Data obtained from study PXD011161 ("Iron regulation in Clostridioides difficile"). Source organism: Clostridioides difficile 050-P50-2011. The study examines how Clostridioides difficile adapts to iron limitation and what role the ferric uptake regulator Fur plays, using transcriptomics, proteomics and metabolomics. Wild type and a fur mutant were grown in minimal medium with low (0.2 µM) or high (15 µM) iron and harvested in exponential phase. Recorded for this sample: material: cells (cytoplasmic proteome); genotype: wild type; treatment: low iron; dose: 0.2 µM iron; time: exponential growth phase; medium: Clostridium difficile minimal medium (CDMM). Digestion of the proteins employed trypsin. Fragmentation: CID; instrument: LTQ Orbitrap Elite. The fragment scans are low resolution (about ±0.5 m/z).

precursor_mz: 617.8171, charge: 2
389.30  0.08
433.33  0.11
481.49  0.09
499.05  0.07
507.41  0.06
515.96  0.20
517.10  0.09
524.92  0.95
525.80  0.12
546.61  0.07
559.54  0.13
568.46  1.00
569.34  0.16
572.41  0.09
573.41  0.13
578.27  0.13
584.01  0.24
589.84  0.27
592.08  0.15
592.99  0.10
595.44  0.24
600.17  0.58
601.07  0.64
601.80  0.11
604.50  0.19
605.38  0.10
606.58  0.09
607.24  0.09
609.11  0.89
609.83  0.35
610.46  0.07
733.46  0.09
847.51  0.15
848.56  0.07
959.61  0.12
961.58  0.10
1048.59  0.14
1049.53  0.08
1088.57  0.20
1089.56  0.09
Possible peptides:
1) VSSNNESKLEK (high, 99%)
Elemental formula: C50H87N15O21; Calculated monoisotopic mass: 1233.6201 Da; Mass error: -0.4 ppm; Cleavages seen: 9 of 10; Order not fixed by the main ion series: S7-K8
What each peak is: 568.46 (y10++), 524.92 (y9++), 609.11 (parent-H2O++), 1088.57 (b10), 604.50 (y5), 847.51 (y7), 1048.59 (y9), 959.61 (b9), 961.58 (y8), 605.38 (y5 iso1), 733.46 (y6), 1089.56 (b10 iso1), 481.49 (y8++), 389.30 (y3), 1049.53 (y9 iso1), 848.56 (y7 iso1)